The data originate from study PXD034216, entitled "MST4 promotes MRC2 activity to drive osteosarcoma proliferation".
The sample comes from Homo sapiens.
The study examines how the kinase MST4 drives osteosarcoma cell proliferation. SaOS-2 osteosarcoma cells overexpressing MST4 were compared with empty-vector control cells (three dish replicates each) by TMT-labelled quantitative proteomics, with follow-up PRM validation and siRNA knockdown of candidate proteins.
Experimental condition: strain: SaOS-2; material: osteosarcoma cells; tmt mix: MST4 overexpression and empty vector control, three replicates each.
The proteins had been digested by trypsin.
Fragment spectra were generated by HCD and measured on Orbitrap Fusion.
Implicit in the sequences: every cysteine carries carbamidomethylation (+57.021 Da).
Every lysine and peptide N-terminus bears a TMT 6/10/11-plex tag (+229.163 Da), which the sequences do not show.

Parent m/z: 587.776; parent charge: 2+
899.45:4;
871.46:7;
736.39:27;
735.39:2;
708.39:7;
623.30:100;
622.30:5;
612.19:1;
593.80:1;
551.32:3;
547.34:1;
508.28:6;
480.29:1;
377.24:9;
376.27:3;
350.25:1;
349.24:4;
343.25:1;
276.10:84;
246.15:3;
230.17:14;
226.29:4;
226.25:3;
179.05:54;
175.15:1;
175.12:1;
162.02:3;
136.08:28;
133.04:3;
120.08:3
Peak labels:
y1	179.05
y2	276.10
b1	377.24
b2	508.28
b3	623.30
b4	736.39
b5	899.45
a1	349.24
a4	708.39
a5	871.46
imm(F)	120.08
imm(C(cam))	133.04
imm(Y)	136.08
tag ion	230.17
First choice: FMDLYPC
Confidence: 0.99
Competing matches: none found
Calculated mass: 1173.5401 Da | Matched intensity: 91% | Bonds covered: 6 of 6 | Source protein: Cleavage stimulation factor subunit 3 (CSTF3, Q12996) | Peptide ends: one end was not made by the enzyme | Residues the ladder does not order: none